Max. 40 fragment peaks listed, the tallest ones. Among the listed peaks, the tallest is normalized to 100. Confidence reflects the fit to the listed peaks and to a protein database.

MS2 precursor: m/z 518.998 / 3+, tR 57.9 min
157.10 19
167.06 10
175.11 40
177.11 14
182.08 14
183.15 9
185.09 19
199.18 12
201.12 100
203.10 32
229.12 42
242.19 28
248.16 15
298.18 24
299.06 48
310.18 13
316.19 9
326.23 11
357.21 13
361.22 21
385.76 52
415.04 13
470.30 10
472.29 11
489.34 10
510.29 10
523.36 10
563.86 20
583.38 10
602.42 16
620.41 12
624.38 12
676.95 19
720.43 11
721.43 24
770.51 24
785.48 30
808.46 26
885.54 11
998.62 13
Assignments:
mz,ion
175.11,a2
185.09,b2-18
201.12,internal ID-28
203.10,b2
229.12,internal ID
242.19,internal IK
248.16,y2
298.18,b3-18
316.19,b3
357.21,internal KID
385.76,y7^2+
470.30,internal IKID
489.34,y4
523.36,internal PALKI
563.86,y10^2+
602.42,y5
620.41,y11^2+
676.95,y12^2+
770.51,y7
785.48,b7
885.54,y8
998.62,y9
Putative peptide: TTLIKIDPALKIKT
How sure: 99%
Alternatives: none
PTMs: none | Chemical formula: C72H131N17O20 | Calculated monoisotopic mass: 1553.9756 Da | Intensity explained: 66% | Bonds covered: 9 of 13 | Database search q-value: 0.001 | Protein match: Hepatocyte growth factor (HGF, P14210) | Species: Homo sapiens | Measured neutral mass: 1553.972 Da | Order not shown by the fragments: P8-A9, K11-I12, K13-T14

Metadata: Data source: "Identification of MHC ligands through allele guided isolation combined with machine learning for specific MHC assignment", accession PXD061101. The sample was sourced from Homo sapiens. Sample preparation did not include digestion with a protease. Instrument: Q Exactive, HCD.